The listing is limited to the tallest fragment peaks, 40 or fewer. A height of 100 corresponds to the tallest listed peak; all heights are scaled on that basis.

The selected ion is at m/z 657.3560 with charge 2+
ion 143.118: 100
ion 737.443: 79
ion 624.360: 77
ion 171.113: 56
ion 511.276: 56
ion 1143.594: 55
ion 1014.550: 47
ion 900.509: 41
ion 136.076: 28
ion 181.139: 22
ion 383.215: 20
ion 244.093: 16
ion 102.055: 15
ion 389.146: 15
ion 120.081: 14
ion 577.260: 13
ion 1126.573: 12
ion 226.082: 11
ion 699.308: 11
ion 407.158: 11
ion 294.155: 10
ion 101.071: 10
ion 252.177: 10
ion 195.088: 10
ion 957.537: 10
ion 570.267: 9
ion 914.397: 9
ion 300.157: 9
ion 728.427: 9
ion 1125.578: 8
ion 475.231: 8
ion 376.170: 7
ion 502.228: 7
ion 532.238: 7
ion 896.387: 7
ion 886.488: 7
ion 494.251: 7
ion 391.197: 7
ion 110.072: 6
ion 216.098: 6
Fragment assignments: 143.12: a2, 737.44: y6, 624.36: y5, 171.11: b2, 511.28: y4, 1143.59: y9, 1014.55: y8, 900.51: y7, 136.08: imm. Y, 181.14: y1, 383.22: y3, 244.09: internal EN, 102.06: imm. E, 389.15: internal ENY-H2O, 577.26: b5, 1126.57: y9-NH3, 226.08: internal EN-H2O, 407.16: internal ENY, 101.07: imm. Q, 252.18: y2, 300.16: b3, 1125.58: y9-H2O, 494.25: y4-NH3, 391.20: internal NYL, 216.10: internal EN-CO
Best candidate: AVENYLIQMAR[Label:13C(6)]
How sure: 99%
PTMs: a heavy SILAC label on R11
Calculated mass: 1312.6905 Da
Error: +5.3 ppm
Share of listed intensity explained: 85%
Cleavages seen: 9 of 10
Protein match: Programmed cell death protein 5 (PDCD5, O14737)
Taxon: Homo sapiens
Residues whose order the peaks leave open: A1-V2

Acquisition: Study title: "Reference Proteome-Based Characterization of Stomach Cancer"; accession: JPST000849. Organism of origin: Homo sapiens. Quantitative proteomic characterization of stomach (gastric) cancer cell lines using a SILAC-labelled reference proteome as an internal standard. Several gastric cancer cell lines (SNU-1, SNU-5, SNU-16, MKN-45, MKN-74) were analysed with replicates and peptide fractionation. Digested with trypsin. Instrument: Q Exactive (fragmentation by HCD).